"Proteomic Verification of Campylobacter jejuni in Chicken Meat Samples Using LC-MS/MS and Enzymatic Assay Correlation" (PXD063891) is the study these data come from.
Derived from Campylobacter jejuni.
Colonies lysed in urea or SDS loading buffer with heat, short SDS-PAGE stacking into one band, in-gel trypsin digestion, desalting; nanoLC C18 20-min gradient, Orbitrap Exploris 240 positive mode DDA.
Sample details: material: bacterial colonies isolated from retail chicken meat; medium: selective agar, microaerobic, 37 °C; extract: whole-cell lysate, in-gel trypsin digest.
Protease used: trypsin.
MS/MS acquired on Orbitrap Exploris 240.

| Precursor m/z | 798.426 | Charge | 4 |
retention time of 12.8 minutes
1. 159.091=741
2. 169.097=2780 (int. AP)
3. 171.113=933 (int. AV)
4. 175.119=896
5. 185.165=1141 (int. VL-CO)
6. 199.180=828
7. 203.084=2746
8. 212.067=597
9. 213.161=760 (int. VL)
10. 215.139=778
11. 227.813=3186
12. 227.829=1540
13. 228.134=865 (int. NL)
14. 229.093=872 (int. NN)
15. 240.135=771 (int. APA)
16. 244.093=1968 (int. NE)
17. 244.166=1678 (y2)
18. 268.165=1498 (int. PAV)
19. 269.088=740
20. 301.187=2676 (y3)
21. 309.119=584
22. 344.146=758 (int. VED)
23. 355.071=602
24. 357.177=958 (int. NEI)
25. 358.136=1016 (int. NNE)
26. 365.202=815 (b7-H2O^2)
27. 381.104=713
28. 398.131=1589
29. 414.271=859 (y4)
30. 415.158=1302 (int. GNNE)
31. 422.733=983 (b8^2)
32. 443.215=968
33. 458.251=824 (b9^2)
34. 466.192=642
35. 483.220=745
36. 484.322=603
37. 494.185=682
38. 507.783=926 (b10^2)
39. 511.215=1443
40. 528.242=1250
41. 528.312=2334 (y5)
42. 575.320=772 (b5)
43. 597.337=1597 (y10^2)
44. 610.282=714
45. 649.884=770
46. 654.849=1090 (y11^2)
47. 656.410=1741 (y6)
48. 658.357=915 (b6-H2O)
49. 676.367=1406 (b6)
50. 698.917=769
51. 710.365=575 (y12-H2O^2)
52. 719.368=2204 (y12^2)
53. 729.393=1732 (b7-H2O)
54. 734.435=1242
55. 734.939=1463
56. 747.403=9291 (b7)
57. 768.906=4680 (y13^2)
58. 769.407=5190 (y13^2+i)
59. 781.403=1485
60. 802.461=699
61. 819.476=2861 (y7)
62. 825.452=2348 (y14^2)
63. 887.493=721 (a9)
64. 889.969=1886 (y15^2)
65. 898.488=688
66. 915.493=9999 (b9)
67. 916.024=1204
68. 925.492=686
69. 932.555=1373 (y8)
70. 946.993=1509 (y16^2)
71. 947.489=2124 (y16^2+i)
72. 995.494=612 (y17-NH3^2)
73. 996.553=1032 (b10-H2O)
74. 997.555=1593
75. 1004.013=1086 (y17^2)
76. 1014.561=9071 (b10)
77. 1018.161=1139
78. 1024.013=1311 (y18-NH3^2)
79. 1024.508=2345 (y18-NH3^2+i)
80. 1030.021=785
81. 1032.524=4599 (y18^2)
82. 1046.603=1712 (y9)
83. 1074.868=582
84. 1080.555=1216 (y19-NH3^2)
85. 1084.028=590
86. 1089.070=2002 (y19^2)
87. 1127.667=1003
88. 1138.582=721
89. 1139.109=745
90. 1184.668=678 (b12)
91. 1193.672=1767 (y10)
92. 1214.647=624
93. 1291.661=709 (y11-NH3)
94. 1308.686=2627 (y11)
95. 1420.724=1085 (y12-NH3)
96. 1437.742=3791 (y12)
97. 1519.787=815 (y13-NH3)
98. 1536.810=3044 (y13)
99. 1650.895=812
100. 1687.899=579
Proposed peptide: KALDFTAPAVLGNNEIVEDFNLYKNIGPK
Confidence: 99%
Alternative assignments: nothing close
Modifications: none
Theoretical neutral mass: 3189.6710 Da
Explained intensity: 75%
Cleavages seen: 23 of 28
Taxon: Campylobacter jejuni
Order not fixed by the main ion series: K1-F5, P28-K29